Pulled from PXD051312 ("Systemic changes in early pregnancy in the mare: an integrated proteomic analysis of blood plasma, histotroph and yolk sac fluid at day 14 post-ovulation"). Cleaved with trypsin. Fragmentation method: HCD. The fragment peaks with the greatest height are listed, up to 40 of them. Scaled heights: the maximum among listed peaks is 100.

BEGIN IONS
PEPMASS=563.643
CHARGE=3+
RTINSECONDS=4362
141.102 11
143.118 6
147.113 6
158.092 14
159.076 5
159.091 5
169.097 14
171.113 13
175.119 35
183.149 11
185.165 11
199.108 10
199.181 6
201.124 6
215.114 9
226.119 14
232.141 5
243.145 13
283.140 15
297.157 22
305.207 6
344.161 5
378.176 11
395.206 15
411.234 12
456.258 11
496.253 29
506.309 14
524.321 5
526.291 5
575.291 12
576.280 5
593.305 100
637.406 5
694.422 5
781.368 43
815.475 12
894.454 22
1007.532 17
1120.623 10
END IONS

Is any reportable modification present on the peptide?
No, nothing to report.

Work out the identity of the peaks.
141.102 -> internal PA-CO, 143.118 -> internal LG-CO, 158.092 -> y1-NH3, 159.076 -> b2, 169.097 -> internal PA, 171.113 -> internal LG, 175.119 -> y1, 199.108 -> internal TP, 215.114 -> y2-NH3, 232.141 -> y2, 243.145 -> internal NK, 283.140 -> internal PAN, 297.157 -> y5++, 378.176 -> y3-NH3, 395.206 -> y3, 411.234 -> internal PANK, 496.253 -> y4, 524.321 -> internal PANKL, 575.291 -> y5-H2O, 576.280 -> y5-NH3, 593.305 -> y5, 637.406 -> internal PANKLI, 781.368 -> y7, 894.454 -> y8, 1007.532 -> y9, 1120.623 -> y10

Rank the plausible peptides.
1. GTPANKLILGMPTYGR: 99%

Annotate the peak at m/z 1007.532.
m/z 1007.532 is labelled y9, which refers to the last 9 residues (ILGMPTYGR), charge 1+.